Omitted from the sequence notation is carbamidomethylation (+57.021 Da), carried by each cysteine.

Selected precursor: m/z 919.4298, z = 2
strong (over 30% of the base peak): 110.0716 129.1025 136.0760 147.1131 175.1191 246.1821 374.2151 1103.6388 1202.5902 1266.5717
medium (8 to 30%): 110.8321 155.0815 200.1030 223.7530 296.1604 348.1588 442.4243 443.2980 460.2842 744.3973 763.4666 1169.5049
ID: QAITSAGTGCM[+15.9949]AALDAQR
Probability correct: 90%
Elemental formula: C72H124N24O28S2 | Mass error: -0.4 ppm | Cleavages seen: 4 of 17 | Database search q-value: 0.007 | Protein: Thioredoxin reductase (trxB_1, A0ABR4RLZ0) | Organism: Bordetella bronchiseptica | Precursor neutral mass: 1836.845 Da | Order not shown by the fragments: Q1-A2, I3-M11, A12-D15, A16-Q17
Assigned peaks: y1 = 175.12; y3 = 374.22; b3-NH3 = 296.16; y7 = 744.40; b2 = 200.10

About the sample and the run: Material from Bordetella bronchiseptica was analysed. Experimental condition: material: cells; medium: Stainer-Scholte medium. Protease used: trypsin. Measurements were performed with Q Exactive as the instrument.